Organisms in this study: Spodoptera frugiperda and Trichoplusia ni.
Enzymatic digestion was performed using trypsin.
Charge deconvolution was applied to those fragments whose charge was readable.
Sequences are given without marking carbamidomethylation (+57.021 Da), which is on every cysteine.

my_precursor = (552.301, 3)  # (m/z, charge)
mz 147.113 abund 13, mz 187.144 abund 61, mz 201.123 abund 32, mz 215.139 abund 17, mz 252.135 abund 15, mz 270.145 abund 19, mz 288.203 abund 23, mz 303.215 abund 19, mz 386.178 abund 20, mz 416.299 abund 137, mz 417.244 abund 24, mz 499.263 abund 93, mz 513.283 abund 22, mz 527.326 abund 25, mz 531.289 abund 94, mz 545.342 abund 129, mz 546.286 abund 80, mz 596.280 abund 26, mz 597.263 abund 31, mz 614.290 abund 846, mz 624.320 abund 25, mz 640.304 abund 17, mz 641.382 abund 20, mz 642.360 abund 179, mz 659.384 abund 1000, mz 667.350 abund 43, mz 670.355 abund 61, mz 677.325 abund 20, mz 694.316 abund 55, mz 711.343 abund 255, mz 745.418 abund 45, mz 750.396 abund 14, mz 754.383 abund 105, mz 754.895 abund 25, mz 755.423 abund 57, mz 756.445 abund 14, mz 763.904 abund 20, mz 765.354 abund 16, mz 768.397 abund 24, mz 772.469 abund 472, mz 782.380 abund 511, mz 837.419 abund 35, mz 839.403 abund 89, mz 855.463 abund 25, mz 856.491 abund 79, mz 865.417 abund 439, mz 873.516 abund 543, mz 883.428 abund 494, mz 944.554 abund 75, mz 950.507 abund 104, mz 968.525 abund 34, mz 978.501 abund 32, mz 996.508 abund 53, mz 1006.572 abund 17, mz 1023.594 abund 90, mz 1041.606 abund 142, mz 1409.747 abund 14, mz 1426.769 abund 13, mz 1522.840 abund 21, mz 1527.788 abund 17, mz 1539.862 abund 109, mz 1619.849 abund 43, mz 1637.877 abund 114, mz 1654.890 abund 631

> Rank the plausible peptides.
DLRNDPATINELRK
P(correct): 0.99

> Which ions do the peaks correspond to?
147.11 [y1], 187.14 [internal-TI-CO], 201.12 [a2], 215.14 [internal-TI], 252.14 [internal-PAT-H2O], 270.15 [internal-PAT], 303.22 [y2], 386.18 [internal-RND], 416.30 [y3], 499.26 [b4], 527.33 [y4-H2O], 545.34 [y4], 596.28 [b5-H2O], 597.26 [b5-NH3], 614.29 [b5], 642.36 [y5-NH3], 659.38 [y5], 694.32 [b6-NH3], 711.34 [b6], 754.38 [a7], 754.90 [b13++], 765.35 [b7-NH3], 772.47 [y6], 782.38 [b7], 856.49 [y7-NH3], 865.42 [b8-H2O], 873.52 [y7], 883.43 [b8], 944.55 [y8], 978.50 [b9-H2O], 996.51 [b9], 1023.59 [y9-H2O], 1041.61 [y9], 1409.75 [y12-NH3], 1426.77 [y12], 1522.84 [y13-NH3], 1539.86 [y13], 1654.89 [prec]

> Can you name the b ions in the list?
b4, b5, b6, b7, b8, b9 and b13.